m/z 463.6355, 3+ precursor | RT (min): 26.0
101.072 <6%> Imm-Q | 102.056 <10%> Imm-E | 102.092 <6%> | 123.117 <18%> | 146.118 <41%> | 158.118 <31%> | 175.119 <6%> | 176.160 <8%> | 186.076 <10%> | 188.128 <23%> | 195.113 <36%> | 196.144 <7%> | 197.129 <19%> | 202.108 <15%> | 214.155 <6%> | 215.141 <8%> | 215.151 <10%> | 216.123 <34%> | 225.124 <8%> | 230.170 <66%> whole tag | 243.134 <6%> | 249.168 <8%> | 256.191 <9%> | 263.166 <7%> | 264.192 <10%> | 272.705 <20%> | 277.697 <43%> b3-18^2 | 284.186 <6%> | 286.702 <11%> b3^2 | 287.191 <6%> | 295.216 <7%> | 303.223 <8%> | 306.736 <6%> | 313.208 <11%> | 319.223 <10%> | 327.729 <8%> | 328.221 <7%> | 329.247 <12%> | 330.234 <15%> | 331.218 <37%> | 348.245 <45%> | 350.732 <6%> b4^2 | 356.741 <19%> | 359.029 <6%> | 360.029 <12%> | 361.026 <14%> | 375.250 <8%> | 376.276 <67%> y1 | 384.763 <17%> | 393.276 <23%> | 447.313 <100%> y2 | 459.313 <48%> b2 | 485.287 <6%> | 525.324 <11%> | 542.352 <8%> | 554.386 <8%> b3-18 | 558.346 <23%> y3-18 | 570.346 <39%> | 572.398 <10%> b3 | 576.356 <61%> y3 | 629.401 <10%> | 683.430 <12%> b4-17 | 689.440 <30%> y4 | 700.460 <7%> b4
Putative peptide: TK(+229.16)IQLEAK(+229.16)
Chance of being right: 99%
Chemical formula: C57[13C]8H115N13[15N]2O17; Theoretical neutral mass: 1387.8804 Da; Mass error: +3.0 ppm; Backbone bonds with an ion: 6 of 7; Observed mass: 1387.885 Da; Order taken from the database: T1-K2

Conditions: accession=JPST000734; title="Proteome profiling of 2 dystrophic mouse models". The sample derives from Mus musculus. Proteins were digested with trypsin. The instrument in this experiment was Q Exactive; ions were fragmented by HCD.